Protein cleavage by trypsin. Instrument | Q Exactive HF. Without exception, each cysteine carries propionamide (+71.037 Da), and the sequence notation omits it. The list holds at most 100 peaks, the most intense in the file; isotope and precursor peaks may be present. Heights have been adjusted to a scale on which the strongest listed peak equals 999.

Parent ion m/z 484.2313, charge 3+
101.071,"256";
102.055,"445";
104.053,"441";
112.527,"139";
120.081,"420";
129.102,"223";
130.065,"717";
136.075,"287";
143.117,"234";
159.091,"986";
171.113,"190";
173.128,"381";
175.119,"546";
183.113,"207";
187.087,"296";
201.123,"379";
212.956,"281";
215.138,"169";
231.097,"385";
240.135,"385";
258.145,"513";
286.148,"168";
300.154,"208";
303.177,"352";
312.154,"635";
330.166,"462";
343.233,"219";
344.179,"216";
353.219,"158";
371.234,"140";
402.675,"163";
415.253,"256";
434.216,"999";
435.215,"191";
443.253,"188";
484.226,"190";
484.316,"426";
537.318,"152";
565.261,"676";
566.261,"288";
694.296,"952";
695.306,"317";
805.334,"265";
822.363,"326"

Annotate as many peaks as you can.
175.119	y1+
303.177	y2+
434.216	y3+
565.261	y4+
694.296	y5+
822.363	y6+
201.123	b2+
330.166	b3+
443.253	b4+
286.148	y2-NH3+
805.334	y6-NH3+
402.675	y6-H2O++
183.113	b2-H2O+
312.154	b3-H2O+
173.128	a2+
415.253	a4+
231.097	internal TE
344.179	internal TEI
101.071	immonium Q
102.055	immonium E
104.053	immonium M
159.091	immonium W
566.261	y4+ M+1

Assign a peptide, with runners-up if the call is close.
1) VTEIWQEMMQR (0.99)

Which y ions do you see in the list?
y1, y2, y3, y4, y5 and y6.

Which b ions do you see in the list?
b2, b3 and b4.

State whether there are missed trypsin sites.
Missed sites: 0.

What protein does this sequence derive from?
Superoxide dismutase [Cu-Zn] (SOD3, A0AAA9TFG3), residues 97 to 107.